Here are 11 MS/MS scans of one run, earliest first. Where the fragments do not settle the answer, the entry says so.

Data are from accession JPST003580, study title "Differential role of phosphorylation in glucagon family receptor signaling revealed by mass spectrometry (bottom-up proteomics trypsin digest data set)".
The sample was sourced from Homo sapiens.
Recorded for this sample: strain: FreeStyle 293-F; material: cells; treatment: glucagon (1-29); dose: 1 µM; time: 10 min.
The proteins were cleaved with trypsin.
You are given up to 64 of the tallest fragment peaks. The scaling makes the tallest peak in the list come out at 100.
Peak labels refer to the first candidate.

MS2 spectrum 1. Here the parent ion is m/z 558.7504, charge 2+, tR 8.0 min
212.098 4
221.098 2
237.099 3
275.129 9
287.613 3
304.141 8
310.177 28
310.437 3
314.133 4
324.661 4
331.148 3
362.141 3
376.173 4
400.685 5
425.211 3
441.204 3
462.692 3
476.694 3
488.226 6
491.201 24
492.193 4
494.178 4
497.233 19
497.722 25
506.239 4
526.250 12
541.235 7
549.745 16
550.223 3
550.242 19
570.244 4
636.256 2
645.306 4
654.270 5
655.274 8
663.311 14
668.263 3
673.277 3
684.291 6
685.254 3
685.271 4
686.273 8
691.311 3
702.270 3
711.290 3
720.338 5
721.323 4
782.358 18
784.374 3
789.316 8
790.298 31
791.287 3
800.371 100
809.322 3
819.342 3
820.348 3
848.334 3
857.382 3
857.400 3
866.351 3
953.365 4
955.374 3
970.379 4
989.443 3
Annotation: 310.177 = y2; 526.250 = y4; 663.311 = y5; 800.371 = y6; 400.685 = y6++; 970.379 = b7; 645.306 = y5-H2O; 782.358 = y6-H2O; 287.613 = b4-NH3++; 789.316 = b6-H2O; 790.298 = b6-NH3; 953.365 = b7-NH3; 476.694 = b7-H2O++; 549.745 = precursor-H2O++; 550.242 = precursor-NH3++; 376.173 = internal HHT; 491.201 = internal HHTD
Rank 1: [+57.0215]-QMHHTDYK (favoured)
Neutral mass: 1115.486 Da

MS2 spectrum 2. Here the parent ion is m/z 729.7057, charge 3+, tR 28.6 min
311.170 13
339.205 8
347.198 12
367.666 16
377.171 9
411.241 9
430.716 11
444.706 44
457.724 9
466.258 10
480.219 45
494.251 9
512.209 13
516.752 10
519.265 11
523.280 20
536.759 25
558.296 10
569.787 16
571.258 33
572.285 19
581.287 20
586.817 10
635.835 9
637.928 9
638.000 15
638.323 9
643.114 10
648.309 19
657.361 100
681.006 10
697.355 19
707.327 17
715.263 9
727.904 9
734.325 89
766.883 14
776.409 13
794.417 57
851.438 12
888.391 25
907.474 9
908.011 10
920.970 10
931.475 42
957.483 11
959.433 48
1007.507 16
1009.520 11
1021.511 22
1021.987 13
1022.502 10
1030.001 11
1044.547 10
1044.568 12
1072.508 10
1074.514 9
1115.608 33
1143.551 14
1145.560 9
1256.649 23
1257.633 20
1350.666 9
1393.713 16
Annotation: 347.198 = y3; 657.361 = y6; 794.417 = y7; 931.475 = y8; 1044.568 = y9; 1115.608 = y10; 558.296 = y10++; 571.258 = b4; 734.325 = b5; 367.666 = b5++; 888.391 = b7; 444.706 = b7++; 959.433 = b8; 480.219 = b8++; 1072.508 = b9; 536.759 = b9++; 1143.551 = b10; 572.285 = b10++; 1256.649 = b11; 1393.713 = b12; 697.355 = b12++; 920.970 = b16++; 776.409 = y7-H2O; 457.724 = y8-NH3++; 339.205 = internal PGAI
Rank 1: [+57.0215]-RDQNYPGAIAIHHPNVAEK (uncertain); RD[+57.0215]QNYPGAIAIHHPNVAEK (outside chance)
The peaks do not settle the modification site.
Neutral mass: 2186.095 Da

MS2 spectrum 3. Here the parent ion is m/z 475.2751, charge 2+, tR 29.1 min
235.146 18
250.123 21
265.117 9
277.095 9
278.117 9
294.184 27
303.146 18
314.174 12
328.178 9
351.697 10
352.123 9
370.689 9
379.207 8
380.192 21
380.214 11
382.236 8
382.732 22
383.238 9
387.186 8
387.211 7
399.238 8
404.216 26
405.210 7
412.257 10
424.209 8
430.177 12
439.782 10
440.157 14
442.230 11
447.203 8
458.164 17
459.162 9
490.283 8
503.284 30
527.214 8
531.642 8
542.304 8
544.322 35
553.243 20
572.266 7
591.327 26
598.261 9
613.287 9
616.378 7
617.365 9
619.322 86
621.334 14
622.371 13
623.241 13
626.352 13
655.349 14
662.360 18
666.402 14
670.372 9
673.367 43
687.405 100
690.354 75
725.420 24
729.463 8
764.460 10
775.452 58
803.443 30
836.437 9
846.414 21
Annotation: 729.463 = y6; 490.283 = b3; 619.322 = b4; 690.354 = b5; 803.443 = b6; 591.327 = a4; 662.360 = a5; 775.452 = a6
Rank 1: [+57.0215]-YRLEALK (outside chance); YVALVQEK (outside chance); YRLE[+57.0215]ALK (outside chance)
Neutral mass: 948.536 Da

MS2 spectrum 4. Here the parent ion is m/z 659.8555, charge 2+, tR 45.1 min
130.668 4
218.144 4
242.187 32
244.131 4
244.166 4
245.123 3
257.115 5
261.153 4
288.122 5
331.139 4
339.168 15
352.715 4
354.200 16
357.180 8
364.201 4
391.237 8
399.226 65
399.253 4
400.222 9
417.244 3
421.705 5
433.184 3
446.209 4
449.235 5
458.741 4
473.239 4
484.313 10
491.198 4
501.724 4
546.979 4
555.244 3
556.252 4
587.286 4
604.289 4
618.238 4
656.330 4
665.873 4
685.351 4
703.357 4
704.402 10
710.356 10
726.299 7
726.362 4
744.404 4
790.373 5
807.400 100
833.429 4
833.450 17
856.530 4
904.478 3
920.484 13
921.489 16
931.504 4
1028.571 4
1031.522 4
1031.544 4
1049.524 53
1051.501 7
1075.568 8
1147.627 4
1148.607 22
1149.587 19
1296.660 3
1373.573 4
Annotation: -
Rank 1: no reliable match
Neutral mass: 1317.696 Da

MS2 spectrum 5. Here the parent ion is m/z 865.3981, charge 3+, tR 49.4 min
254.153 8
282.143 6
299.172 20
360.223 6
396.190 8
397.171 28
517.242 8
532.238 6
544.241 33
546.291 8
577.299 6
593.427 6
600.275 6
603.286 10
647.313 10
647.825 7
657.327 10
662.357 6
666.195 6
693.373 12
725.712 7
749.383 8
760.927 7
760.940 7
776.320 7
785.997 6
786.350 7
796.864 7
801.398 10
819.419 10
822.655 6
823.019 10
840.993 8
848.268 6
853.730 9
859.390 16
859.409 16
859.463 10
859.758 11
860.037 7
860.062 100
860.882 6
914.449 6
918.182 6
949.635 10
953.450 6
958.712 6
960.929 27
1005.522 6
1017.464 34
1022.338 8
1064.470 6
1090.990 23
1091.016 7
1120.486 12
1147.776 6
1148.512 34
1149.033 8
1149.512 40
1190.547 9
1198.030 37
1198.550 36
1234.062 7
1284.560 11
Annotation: 603.286 = y4; 517.242 = y8++; 1120.486 = y9; 960.929 = y16++; 1017.464 = y17++; 1090.990 = y18++; 1148.512 = y19++; 1198.030 = y20++; 299.172 = b3; 1198.550 = b11; 282.143 = b3-NH3; 396.190 = b4-H2O; 397.171 = b4-NH3; 544.241 = b5-NH3; 657.327 = b6-NH3; 647.313 = b12-H2O++; 859.390 = precursor-H2O+++
Rank 1: QAVDFLSNEGHIYSTVDDDH[+57.0215]FK (outside chance); QAVDFLSNEGHIYSTVDDD[+57.0215]HFK (outside chance)
The peaks do not settle the modification site.
Neutral mass: 2593.172 Da

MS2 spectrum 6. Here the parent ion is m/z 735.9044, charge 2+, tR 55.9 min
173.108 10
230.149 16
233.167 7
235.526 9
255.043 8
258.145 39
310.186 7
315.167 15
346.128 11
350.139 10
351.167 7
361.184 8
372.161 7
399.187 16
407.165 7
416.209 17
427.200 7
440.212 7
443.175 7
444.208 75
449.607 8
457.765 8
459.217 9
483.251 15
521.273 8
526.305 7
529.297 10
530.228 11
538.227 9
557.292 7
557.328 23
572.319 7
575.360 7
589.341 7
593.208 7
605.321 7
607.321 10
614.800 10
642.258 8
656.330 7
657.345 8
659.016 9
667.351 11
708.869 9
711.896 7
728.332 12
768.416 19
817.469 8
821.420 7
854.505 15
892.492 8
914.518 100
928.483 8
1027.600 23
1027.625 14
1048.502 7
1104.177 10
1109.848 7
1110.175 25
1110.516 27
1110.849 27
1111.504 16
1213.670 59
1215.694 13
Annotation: 605.321 = y5; 817.469 = y7; 914.518 = y8; 457.765 = y8++; 1027.600 = y9; 1213.670 = y11; 258.145 = b2; 315.167 = b3; 444.208 = b4; 557.292 = b5; 230.149 = a2; 529.297 = a5; 346.128 = internal ESE
Rank 1: [+57.0215]-SLGEIPIVESEIK (uncertain)
Neutral mass: 1469.794 Da

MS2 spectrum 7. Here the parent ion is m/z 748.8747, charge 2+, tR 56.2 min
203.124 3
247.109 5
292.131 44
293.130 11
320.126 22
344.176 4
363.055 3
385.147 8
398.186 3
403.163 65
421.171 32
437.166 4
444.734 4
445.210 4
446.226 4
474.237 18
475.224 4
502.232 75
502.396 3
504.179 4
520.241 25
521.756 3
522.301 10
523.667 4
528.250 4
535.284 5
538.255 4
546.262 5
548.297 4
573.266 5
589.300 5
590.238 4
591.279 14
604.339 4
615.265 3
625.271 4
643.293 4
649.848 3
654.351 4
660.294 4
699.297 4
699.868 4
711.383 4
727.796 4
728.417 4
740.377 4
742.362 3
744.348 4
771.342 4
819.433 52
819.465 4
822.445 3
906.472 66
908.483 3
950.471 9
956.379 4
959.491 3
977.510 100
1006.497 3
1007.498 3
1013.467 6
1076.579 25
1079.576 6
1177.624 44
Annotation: 522.301 = y4; 819.433 = y7; 906.472 = y8; 977.510 = y9; 1076.579 = y10; 1177.624 = y11; 320.126 = b2; 421.171 = b3; 520.241 = b4; 591.279 = b5; 444.734 = y8-H2O++; 959.491 = y9-H2O; 403.163 = b3-H2O; 502.232 = b4-H2O; 573.266 = b5-H2O; 660.294 = b6-H2O; 292.131 = a2; 445.210 = internal PAEF
Rank 1: [+57.0215]-DFTVASPAEFVTR (uncertain); D[+57.0215]FTVASPAEFVTR (outside chance)
The peaks do not settle the modification site.
Neutral mass: 1495.735 Da

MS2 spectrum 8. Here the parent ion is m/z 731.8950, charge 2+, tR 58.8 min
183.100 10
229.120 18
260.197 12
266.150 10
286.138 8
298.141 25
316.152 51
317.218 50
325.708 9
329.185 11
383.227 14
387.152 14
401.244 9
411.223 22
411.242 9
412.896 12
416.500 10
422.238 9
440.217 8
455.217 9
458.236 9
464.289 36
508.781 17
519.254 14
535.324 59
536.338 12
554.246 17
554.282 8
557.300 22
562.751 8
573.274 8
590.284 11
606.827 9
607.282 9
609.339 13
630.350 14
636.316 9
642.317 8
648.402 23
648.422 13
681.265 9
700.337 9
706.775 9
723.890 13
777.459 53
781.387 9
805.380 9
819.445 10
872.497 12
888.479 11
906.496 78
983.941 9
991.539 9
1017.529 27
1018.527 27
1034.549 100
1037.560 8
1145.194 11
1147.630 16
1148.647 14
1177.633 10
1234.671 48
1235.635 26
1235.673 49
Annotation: -
Rank 1: not identified
Neutral mass: 1461.775 Da

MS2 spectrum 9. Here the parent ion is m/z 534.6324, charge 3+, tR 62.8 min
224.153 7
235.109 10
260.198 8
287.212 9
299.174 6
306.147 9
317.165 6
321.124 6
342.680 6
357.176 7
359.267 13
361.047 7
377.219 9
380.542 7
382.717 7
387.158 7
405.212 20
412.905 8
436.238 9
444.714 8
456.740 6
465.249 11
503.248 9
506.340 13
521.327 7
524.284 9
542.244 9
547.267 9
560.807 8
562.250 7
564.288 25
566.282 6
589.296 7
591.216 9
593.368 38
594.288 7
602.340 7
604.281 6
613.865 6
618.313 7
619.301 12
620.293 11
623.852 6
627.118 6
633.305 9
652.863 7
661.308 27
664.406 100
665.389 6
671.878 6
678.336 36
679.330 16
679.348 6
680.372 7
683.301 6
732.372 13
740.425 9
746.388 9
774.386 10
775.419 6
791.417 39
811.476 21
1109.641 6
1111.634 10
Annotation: 260.198 = y2; 359.267 = y3; 506.340 = y4; 593.368 = y5; 664.406 = y6; 811.476 = y7; 1109.641 = y10; 623.852 = y11++; 564.288 = b5; 678.336 = b6; 791.417 = b7; 671.878 = y12-NH3++; 547.267 = b5-NH3; 661.308 = b6-NH3; 774.386 = b7-NH3; 235.109 = internal SF; 299.174 = internal ANL; 306.147 = internal FAS; 405.212 = internal ASFV
Rank 1: [+57.0215]-NAIHANLFASFVLK (uncertain); NAIH[+57.0215]ANLFASFVLK (outside chance)
The peaks do not settle the modification site.
Neutral mass: 1600.875 Da

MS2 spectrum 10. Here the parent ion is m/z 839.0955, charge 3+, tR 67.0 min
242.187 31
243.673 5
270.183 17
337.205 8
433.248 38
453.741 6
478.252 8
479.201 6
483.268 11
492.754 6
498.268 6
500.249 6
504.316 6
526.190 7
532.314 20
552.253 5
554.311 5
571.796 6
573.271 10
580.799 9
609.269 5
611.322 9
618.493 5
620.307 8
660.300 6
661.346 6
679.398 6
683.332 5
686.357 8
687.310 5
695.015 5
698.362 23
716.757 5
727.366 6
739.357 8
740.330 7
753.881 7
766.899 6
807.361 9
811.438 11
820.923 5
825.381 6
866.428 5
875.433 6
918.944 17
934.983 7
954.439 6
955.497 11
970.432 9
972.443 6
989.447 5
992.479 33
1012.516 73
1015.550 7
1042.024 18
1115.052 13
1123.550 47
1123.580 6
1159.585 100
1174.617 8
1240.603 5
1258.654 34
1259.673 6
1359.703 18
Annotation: 483.268 = y4; 554.311 = y5; 611.322 = y6; 698.362 = y7; 811.438 = y8; 955.497 = y10; 478.252 = y10++; 1012.516 = y11; 1159.585 = y12; 1258.654 = y13; 1359.703 = y14; 753.881 = y15++; 875.433 = y17++; 918.944 = y18++; 992.479 = y19++; 1042.024 = y20++; 695.015 = y20+++; 1123.550 = y21++; 270.183 = b2; 433.248 = b3; 532.314 = b4; 866.428 = y17-H2O++; 1115.052 = y21-NH3++; 1240.603 = b10-NH3; 242.187 = a2; 504.316 = a4
Rank 1: [+57.0215]-LVYVFSQDFTVFGGSLSGAHAQK (favoured)
Neutral mass: 2514.265 Da

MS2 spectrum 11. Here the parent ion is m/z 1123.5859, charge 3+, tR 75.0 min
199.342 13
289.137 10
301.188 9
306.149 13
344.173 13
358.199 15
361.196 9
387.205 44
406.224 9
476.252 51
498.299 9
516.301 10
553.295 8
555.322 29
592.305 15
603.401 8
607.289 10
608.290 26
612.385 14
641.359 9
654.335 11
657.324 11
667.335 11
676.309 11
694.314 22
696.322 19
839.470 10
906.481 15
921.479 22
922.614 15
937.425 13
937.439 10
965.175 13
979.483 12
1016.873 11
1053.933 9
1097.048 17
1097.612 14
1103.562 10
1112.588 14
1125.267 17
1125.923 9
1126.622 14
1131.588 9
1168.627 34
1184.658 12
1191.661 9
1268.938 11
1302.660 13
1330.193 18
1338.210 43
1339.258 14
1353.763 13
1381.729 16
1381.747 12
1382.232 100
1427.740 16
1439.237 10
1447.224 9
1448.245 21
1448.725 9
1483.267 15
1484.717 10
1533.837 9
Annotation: 555.322 = y5; 654.335 = y12++; 1168.627 = y21++; 1338.210 = y24++; 1381.729 = y25++; 1447.224 = y26++; 306.149 = b2; 476.252 = b4; 607.289 = b5; 694.314 = b6; 1103.562 = y20-NH3++; 387.205 = b3-H2O; 676.309 = b6-H2O
Rank 1: [+57.0215]-FTVAMSPELIQQFLQATVSGLHETQPPSVR (outside chance)
Neutral mass: 3367.736 Da